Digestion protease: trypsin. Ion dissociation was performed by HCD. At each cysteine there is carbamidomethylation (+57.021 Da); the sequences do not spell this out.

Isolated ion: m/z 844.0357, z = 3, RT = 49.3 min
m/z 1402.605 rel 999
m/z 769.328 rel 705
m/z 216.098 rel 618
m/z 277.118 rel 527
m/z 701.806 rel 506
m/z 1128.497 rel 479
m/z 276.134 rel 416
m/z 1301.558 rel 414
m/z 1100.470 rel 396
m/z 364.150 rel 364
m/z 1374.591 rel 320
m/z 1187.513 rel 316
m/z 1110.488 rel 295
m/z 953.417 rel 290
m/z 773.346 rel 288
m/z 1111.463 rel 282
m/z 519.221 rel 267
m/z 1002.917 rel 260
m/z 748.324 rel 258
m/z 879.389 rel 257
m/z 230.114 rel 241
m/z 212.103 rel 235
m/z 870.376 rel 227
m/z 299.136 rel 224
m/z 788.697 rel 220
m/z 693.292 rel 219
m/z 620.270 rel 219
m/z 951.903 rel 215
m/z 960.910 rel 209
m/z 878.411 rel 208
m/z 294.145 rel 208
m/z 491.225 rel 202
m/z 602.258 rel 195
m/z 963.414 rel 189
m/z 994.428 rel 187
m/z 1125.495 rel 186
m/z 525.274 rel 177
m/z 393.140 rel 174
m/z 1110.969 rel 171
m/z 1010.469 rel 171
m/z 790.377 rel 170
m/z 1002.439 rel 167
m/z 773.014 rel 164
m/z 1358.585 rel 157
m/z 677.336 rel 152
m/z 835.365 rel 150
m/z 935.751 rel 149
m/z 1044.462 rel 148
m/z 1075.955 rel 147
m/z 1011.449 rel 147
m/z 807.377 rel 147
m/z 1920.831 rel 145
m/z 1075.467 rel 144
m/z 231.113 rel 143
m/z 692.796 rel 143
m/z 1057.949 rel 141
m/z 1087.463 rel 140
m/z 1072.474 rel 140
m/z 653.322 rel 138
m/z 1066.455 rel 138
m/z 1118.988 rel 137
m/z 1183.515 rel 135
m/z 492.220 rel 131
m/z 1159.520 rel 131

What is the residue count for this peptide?
Residues: 23.

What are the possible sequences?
{"GGYDGYRPSFSNTPNSGYTQSQF": "99%"}

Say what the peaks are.
- 212.103: internal PN
- 216.098: internal NT
- 230.114: internal TQ
- 276.134: y2-H2O
- 277.118: y2-NH3
- 294.145: y2
- 299.136: internal PNS
- 364.150: y3-NH3
- 393.140: b4
- 491.225: y4-H2O
- 492.220: internal DGYR
- 519.221: internal PNSGY
- 620.270: internal PNSGYT
- 692.796: b13-H2O^2
- 693.292: b13-NH3^2
- 701.806: b13^2
- 769.328: b7
- 773.346: y6
- 870.376: b17-H2O^2
- 879.389: b17^2
- 951.903: b18-H2O^2
- 953.417: b9
- 960.910: b18^2
- 1002.439: b19-H2O^2
- 1002.917: b19-NH3^2
- 1011.449: b19^2
- 1066.455: b20-H2O^2
- 1075.467: b20^2
- 1100.470: b10
- 1110.488: y10-H2O
- 1111.463: y10-NH3
- 1118.988: b21^2
- 1128.497: y10
- 1159.520: a11
- 1187.513: b11
- 1301.558: b12
- 1402.605: b13
- 1920.831: b18